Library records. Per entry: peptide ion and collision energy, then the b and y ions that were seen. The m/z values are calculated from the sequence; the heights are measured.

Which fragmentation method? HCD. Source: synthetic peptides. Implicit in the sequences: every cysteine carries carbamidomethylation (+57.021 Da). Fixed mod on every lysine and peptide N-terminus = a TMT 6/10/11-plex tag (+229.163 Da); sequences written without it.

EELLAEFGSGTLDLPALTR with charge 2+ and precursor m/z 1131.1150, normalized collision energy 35
175.1190	110	y1
276.1666	30	y2
359.2128	170	b1
389.2507	20	y3
488.2554	390	b2
557.3406	210	y5
601.3395	430	b3
670.4246	999	y6
714.4235	430	b4
785.4606	350	b5
898.5356	30	y8
914.5032	370	b6
999.5833	20	y9
1056.6047	70	y10
1061.5717	140	b7
1118.5931	70	b8
1143.6368	60	y11
1200.6583	170	y12
1205.6251	50	b9
1262.6466	20	b10
1347.7267	250	y13
1363.6943	40	b11
1476.7783	200	b12
1547.8064	280	y15
1591.8053	240	b13
1660.8905	150	y16
1704.8894	60	b14
1773.9745	70	y17
1903.0171	60	y18

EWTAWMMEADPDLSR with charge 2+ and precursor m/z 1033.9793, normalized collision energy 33
175.1190	110	y1
262.1510	20	y2
359.2128	210	b1
375.2350	320	y3
545.2921	130	b2
587.3148	999	y5
646.3398	160	b3
702.3417	10	y6
717.3769	180	b4
773.3788	20	y7
902.4214	10	y8
903.4562	130	b5
1033.4619	20	y9
1034.4967	609	b6
1164.5023	30	y10
1165.5372	60	b7
1294.5798	30	b8
1350.5817	30	y11
1421.6188	20	y12
1480.6438	110	b10
1522.6665	10	y13
1708.7458	10	y14

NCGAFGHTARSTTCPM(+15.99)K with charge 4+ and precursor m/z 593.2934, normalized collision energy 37
310.6856	470	y3²⁺
344.2131	60	b1
376.2757	509	y1
390.7009	60	y4²⁺
487.2292	110	b7²⁺
497.2438	50	b12³⁺
504.2438	80	b2
512.2604	70	y11³⁺
523.3112	210	y2
530.9263	60	b13³⁺
531.2676	40	y12³⁺
537.7531	80	b8²⁺
561.2653	410	b3
584.2699	130	b14³⁺
620.3639	490	y3
632.3024	999	b4
648.8337	110	y9²⁺
651.3221	50	b10²⁺
694.8382	30	b11²⁺
699.3575	430	y10²⁺
745.3620	110	b12²⁺
767.8870	110	y11²⁺
779.3708	380	b5
780.3945	120	y4
795.8859	270	b13²⁺
796.3978	340	y12²⁺
836.3922	789	b6
869.9319	50	y13²⁺
875.9012	230	b14²⁺

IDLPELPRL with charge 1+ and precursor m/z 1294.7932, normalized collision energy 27
385.2558	30	y3
458.2812	20	b2
498.3398	100	y4
571.3653	30	b3
724.4352	100	y6
797.4606	20	b5
837.5193	999	y7
910.5447	70	b6
952.5462	20	y8
1163.6986	40	b8